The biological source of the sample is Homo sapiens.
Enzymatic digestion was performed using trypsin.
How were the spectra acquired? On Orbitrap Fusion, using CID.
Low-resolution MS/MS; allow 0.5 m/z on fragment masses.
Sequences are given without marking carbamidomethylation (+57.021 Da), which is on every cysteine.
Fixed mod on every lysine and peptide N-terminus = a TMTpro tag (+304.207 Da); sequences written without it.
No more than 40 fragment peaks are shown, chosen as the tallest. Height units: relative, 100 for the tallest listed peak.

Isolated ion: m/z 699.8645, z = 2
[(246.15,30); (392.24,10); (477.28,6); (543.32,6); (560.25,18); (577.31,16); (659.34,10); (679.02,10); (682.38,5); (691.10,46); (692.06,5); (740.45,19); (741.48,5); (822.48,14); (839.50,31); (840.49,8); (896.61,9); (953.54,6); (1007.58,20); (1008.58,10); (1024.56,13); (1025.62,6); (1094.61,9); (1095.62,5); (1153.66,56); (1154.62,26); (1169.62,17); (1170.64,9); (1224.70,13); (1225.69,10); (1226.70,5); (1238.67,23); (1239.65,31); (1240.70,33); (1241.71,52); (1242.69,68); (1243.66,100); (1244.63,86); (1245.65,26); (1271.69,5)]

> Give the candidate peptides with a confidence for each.
SGQYVGGAEAR
How sure: 0.99

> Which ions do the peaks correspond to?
{"246.15": "y2", "659.34": "y7", "822.48": "y8", "392.24": "b1", "577.31": "b3", "740.45": "b4", "839.50": "b5", "896.61": "b6", "953.54": "b7", "1024.56": "b8", "1153.66": "b9", "1224.70": "b10", "543.32": "y6-NH3", "560.25": "y6 or b3-NH3", "1007.58": "y10 or b8-NH3", "691.10": "parent-H2O++", "741.48": "b4 isotope", "840.49": "b5 isotope", "1025.62": "b8 isotope", "1154.62": "b9 isotope", "1225.69": "b10 isotope"}

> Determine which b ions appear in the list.
b1, b3, b4, b5, b6, b7, b8, b9 and b10.

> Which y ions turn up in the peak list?
y2, y7 and y8.

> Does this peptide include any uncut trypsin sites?
The peptide contains none.